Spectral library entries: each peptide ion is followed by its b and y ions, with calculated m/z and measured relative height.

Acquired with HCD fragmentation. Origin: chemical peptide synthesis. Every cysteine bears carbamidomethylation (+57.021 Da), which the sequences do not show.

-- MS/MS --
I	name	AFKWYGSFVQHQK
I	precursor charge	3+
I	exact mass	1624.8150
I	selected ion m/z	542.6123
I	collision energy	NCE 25
#mz abundance label
147.113 90 y1
219.113 160 b2
275.171 130 y2
320.182 140 y5++
347.208 30 b3
393.716 170 y6++
412.230 200 y3
420.706 30 b7++
437.233 100 y7++
465.743 100 y8++
494.240 50 b8++
533.287 130 b4
540.289 450 y4
547.275 340 y9++
639.357 430 y5
640.315 800 y10++
676.333 90 b11++
696.350 110 b5
704.362 1000 y11++
740.362 120 b12++
753.372 30 b6
777.896 150 y12++
786.426 120 y6
840.404 150 b7
873.458 80 y7
930.479 120 y8
987.472 230 b8
1086.541 30 b9

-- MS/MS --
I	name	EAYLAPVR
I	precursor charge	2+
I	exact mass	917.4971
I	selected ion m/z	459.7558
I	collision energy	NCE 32
#mz abundance label
175.119 190 y1
201.087 190 b2
274.187 20 y2
364.150 50 b3
371.240 640 y3
442.277 1000 y4
555.361 630 y5
718.425 340 y6
789.462 40 y7

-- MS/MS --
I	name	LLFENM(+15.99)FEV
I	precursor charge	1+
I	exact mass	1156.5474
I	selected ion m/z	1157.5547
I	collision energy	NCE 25
#mz abundance label
541.233 170 y4
617.329 210 b5
655.276 510 y5
764.365 730 b6
911.433 630 b7
931.387 460 y7
1040.476 1000 b8

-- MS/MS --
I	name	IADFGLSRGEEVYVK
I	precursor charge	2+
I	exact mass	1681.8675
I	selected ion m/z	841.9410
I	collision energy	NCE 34
#mz abundance label
147.113 841 y1
185.128 227 b2
246.181 705 y2
300.155 341 b3
409.245 386 y3
504.245 68 b5
508.313 159 y4
523.767 68 b10++
588.288 455 b11++
637.356 45 y5
637.822 136 b12++
692.367 500 y12++
719.354 45 b13++
749.880 136 y13++
768.888 23 b14++
785.399 91 y14++
823.420 68 y7
860.462 114 b8
1046.526 159 b10
1066.553 114 y9
1175.569 955 b11
1179.637 23 y10
1236.658 136 y11
1274.638 1000 b12
1383.727 23 y12
1437.701 682 b13
1498.754 91 y13
1536.769 182 b14
1569.791 23 y14